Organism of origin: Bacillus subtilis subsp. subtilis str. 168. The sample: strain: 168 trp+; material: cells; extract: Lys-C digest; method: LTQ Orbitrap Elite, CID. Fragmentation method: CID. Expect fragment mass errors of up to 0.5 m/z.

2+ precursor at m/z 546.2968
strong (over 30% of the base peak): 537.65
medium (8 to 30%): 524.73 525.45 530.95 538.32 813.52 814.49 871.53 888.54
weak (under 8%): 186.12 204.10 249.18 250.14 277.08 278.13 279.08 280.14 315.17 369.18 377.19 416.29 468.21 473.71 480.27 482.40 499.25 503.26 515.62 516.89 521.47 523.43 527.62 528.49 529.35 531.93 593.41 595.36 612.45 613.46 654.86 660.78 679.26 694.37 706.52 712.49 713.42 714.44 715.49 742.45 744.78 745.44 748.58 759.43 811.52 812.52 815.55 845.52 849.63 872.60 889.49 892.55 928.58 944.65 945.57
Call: (carb)-RGEILFEGK
P(correct): 85%
Runners-up: another sequence or form [15%]
Modifications: carbamylation on the N-terminus; Mass error: +1.8 ppm; Bond coverage: 4 of 8; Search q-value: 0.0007; Protein: Oligopeptide transport ATP-binding protein OppD (oppD, P24136); Location: 70-78; Taxon: Bacillus subtilis; Neutral mass: 1090.579 Da; Stretches of unproven order: R1-I4, G8-K9
Peak identities:
* 204.10 = y2+
* 480.27 = y4+
* 593.41 = y5+
* 499.25 = b4+
* 612.45 = b5+
* 759.43 = b6+
* 888.54 = b7+
* 186.12 = y2-H2O+
* 315.17 = y3-H2O+
* 482.40 = b4-NH3+
* 595.36 = b5-NH3+
* 742.45 = b6-NH3+
* 871.53 = b7-NH3+
* 928.58 = b8-NH3+
* 537.65 = p-H2O++
* 613.46 = b5+ isotope
* 872.60 = b7-NH3+ isotope
* 889.49 = b7+ isotope